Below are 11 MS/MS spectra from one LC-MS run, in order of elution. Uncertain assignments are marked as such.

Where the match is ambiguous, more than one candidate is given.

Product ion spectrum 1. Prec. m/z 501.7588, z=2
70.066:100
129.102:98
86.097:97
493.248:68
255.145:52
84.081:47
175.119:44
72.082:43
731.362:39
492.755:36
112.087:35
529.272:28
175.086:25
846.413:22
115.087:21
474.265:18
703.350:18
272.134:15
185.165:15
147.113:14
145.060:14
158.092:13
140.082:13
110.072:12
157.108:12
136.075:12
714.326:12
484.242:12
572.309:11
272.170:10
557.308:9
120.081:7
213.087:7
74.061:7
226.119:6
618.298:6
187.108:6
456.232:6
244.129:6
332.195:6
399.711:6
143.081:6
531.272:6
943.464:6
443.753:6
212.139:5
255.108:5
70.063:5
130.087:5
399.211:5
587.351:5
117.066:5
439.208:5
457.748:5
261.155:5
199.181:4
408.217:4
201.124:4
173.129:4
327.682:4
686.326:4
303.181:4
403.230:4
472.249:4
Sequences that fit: {"RDLSGW(+15.99)PR": "moderate"}
Measured neutral mass: 1001.503 Da
Explained peaks: P immonium at 70.066, L/I immonium at 86.097, R-NH3 immonium at 112.087, int(SG-CO) at 117.066, int(SG) at 145.060, y1-H2O at 157.108, y1-NH3 at 158.092, int(LS-CO) at 173.129, y1 at 175.119, int(LS) at 201.124, b2-NH3 at 255.108, y2-NH3 at 255.145, b2 at 272.134, y2 at 272.170, y3-H2O at 456.232, b4 at 472.249, prec-H2O++ at 492.755, prec-NH3++ at 493.248, b5 at 529.272, y4 at 531.272, y5 at 618.298, b6-NH3 at 714.326, y7 at 846.413

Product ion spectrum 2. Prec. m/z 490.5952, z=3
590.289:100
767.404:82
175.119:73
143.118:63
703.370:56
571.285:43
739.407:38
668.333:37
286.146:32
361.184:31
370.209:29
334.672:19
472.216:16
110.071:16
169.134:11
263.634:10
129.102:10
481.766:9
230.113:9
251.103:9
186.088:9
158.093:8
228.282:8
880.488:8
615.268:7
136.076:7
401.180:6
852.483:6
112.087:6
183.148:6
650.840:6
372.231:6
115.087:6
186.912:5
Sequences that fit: {"(+57.02)-LERDPVITQADR": "weak", "LE(+57.02)RDPVITQADR": "very weak"}
Measured neutral mass: 1468.764 Da
Explained peaks, assuming the first: R-NH3 immonium at 112.087, a1 at 143.118, y1-NH3 at 158.093, y1 at 175.119, int(TQ) at 230.113, b4++ at 286.146, b5++ at 334.672, y3 at 361.184, int(ERD) at 401.180, y4-NH3 at 472.216, b4 at 571.285, y5 at 590.289, b5 at 668.333, y6 at 703.370, a6 at 739.407, b6 at 767.404, b7 at 880.488

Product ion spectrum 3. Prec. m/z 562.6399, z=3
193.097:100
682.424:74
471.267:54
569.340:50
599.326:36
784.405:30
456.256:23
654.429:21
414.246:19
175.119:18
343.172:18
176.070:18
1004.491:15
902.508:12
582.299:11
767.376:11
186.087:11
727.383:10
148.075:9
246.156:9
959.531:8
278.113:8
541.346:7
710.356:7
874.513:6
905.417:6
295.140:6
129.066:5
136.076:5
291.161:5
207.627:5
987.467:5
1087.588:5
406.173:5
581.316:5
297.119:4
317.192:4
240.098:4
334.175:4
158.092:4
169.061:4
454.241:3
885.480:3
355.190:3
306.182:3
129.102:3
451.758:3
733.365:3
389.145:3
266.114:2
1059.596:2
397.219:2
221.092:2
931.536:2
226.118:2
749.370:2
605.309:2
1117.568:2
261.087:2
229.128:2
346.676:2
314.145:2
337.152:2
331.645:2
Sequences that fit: none found
Measured neutral mass: 1684.898 Da

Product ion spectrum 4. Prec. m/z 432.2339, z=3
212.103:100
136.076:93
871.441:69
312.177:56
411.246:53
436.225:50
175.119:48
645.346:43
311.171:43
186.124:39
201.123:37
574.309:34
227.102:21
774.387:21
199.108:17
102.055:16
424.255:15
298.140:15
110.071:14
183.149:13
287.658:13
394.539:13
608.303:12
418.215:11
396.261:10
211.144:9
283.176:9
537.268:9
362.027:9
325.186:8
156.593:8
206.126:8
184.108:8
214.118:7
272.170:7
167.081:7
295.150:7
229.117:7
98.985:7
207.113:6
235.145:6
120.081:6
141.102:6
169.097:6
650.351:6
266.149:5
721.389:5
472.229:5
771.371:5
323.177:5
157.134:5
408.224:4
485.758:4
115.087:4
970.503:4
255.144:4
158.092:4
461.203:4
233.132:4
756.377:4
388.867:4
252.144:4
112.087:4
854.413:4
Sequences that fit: {"LPNVPEAYVHR": "very strong"}
Formula: C59H91N17O16; Measured neutral mass: 1293.680 Da
Explained peaks: E immonium at 102.055, H immonium at 110.071, R-NH3 immonium at 112.087, Y immonium at 136.076, y2++ at 156.593, y1-NH3 at 158.092, y1 at 175.119, a2 at 183.149, int(PN-CO) at 184.108, int(NV-CO) at 186.124, int(PE-CO) at 199.108, y3++ at 206.126, b2 at 211.144, int(PN) at 212.103, int(NV) at 214.118, int(PE) at 227.102, y4++ at 287.658, y2-NH3 at 295.150, int(PEA) at 298.140, int(PNV) at 311.171, y2 at 312.177, y5++ at 323.177, b3 at 325.186, y10+++ at 394.539, a4 at 396.261, int(PNVP) at 408.224, y3 at 411.246, b4 at 424.255, y7++ at 436.225, int(PEAY) at 461.203, y8++ at 485.758, int(PNVPE) at 537.268, y4 at 574.309, int(PNVPEA) at 608.303, y5 at 645.346, b6 at 650.351, b7 at 721.389, y6-H2O at 756.377, y6 at 774.387, y7-NH3 at 854.413, y7 at 871.441, y8 at 970.503

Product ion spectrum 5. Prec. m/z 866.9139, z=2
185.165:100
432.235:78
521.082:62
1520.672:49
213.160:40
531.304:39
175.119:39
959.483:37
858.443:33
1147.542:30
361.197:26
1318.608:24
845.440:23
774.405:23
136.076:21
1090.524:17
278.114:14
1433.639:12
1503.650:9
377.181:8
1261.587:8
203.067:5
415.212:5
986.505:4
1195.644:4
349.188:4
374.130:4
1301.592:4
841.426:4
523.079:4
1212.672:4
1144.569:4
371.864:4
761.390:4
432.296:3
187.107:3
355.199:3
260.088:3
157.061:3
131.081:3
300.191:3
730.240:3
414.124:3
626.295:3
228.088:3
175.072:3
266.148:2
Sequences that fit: unassigned
Measured neutral mass: 1731.813 Da

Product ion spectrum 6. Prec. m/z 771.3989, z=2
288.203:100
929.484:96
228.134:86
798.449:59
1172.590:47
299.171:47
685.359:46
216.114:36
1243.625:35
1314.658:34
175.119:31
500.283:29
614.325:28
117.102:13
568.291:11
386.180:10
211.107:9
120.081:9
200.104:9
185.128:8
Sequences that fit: no peptide assigned
Measured neutral mass: 1540.783 Da

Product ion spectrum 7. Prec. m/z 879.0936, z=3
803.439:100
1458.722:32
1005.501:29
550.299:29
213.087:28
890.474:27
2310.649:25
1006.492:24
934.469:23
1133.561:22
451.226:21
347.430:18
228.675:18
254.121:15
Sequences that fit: {"ASANDLYNNLTPDLQDSPGVVFER": "strong"}
Formula: C114H175N31O41; Measured neutral mass: 2634.259 Da
Explained peaks: int(PD) at 213.087, y3 at 451.226, y4 at 550.299, y7 at 803.439, y8 at 890.474, y9 at 1005.501, y10 at 1133.561, y13 at 1458.722

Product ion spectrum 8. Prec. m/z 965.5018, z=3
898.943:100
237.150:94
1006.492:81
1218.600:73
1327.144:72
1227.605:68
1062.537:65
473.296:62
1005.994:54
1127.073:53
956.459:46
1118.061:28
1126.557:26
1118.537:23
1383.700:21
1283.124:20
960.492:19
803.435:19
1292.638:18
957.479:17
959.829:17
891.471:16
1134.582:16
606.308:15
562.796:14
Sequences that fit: {"KIAQW(+15.99)QLVDSNAEALSFFELDAARR": "weak"}
Measured neutral mass: 2893.484 Da
Explained peaks: y4++ at 237.150, y4 at 473.296, y9++ at 562.796, y10++ at 606.308, y16++ at 898.943, y17++ at 956.459, prec-NH3+++ at 959.829, y8-NH3 at 960.492, y18++ at 1005.994, y18++ isotope at 1006.492, y19++ at 1062.537, y20-NH3++ at 1118.061, y20++ at 1126.557, y21-H2O++ at 1218.600, y21++ at 1227.605, y22-NH3++ at 1283.124, y23++ at 1327.144, y24++ at 1383.700

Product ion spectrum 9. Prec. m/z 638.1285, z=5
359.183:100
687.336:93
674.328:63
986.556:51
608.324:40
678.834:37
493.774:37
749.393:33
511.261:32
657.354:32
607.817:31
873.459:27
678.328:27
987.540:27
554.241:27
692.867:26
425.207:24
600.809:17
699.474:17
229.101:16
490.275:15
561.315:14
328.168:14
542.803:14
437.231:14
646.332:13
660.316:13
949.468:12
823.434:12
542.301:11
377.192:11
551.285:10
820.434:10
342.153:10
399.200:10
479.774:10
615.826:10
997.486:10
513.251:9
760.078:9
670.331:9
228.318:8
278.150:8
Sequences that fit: {"RKGMDTLALPMVANFPAPPTEEASTAIW(+15.99)R": "moderate"}
Measured neutral mass: 3185.606 Da
Explained peaks: int(PM) at 229.101, int(PMV) at 328.168, y2-H2O at 359.183, y2 at 377.192, b8++ at 437.231, y3 at 490.275, b9++ at 493.774, int(PMVAN) at 513.251, b10++ at 542.301, b10++ isotope at 542.803, int(PPTEE) at 554.241, y4 at 561.315, b11++ at 607.817, b11++ isotope at 608.324, b12++ at 657.354, int(PMVANF) at 660.316, y12-H2O++ at 678.328, y12-NH3++ at 678.834, y12++ at 687.336, b13++ at 692.867, y6 at 749.393, y7 at 820.434, b15++ at 823.434, b8 at 873.459, y8 at 949.468, b9 at 986.556

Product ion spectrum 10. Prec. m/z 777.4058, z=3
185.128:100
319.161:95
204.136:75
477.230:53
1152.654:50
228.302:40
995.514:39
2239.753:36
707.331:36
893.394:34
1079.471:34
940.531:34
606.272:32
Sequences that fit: {"IAAGATALRDLVVDAWTESAN(+0.98)GK": "strong"}
Formula: C101H164N28O35; Measured neutral mass: 2329.196 Da
Explained peaks: b2 at 185.128, y2 at 204.136, y3 at 319.161, y5 at 477.230, y6 at 606.272, y7 at 707.331, y8 at 893.394, b10 at 940.531, y10 at 1079.471, b12 at 1152.654

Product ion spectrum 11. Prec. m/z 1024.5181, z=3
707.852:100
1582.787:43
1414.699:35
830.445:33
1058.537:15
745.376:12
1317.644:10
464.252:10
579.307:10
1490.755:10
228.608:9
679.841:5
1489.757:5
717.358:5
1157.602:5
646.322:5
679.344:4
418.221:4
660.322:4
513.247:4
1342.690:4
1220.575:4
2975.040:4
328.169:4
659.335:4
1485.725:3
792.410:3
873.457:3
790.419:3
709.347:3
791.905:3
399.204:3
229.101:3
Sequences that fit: unidentified
Measured neutral mass: 3070.532 Da

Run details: Source organism: Caulobacter vibrioides. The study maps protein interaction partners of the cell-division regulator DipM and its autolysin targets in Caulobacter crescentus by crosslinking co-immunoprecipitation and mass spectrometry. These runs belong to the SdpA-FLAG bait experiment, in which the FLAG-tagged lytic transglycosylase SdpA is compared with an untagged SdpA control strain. Sample conditions: strain: NA1000 derivative; material: cells; extract: anti-FLAG co-immunoprecipitation after formaldehyde crosslinking. The protease here was trypsin. The mass spectrometer used was Q Exactive Plus, with HCD as the fragmentation method.